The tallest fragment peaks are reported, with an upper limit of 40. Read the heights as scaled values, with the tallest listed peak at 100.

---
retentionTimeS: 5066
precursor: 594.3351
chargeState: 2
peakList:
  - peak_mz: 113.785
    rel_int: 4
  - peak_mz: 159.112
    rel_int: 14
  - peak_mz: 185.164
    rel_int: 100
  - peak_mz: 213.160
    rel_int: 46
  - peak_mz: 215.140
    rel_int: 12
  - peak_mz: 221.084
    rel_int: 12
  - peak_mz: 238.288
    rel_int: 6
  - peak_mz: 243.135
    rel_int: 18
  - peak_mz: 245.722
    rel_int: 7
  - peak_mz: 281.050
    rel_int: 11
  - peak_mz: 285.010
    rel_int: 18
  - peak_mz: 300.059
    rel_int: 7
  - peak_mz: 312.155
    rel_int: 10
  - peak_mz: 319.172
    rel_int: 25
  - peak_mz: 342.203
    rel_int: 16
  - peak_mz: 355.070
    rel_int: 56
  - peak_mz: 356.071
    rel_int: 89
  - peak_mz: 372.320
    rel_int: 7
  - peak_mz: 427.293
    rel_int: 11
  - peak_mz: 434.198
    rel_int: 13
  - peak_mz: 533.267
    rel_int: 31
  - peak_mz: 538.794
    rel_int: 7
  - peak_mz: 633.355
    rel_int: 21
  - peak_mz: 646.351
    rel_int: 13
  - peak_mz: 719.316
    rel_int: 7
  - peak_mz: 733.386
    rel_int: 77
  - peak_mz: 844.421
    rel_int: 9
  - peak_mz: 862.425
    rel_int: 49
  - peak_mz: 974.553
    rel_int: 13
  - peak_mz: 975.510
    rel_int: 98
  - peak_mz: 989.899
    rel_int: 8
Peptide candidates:
  LVLESIVDSGR | 0.99
PTMs: none; Matched intensity: 62%; Measured neutral mass: 1186.656 Da; Stretches of unproven order: L1-V2, S9-R11
Interpreted peaks: 185.164 [a2], 213.160 [b2], 215.140 [int. LE-CO], 243.135 [int. LE], 319.172 [y3], 342.203 [int. VLE], 434.198 [y4], 533.267 [y5], 646.351 [y6], 733.386 [y7], 844.421 [y8-H2O], 862.425 [y8], 975.510 [y9]

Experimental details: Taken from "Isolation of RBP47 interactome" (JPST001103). The sample material stems from Arabidopsis thaliana. Experimental condition: material: leaf; extract: anti-GFP immunoprecipitate, on-bead tryptic digest. The peptides come from proteins digested with trypsin. The instrument used was LTQ Orbitrap.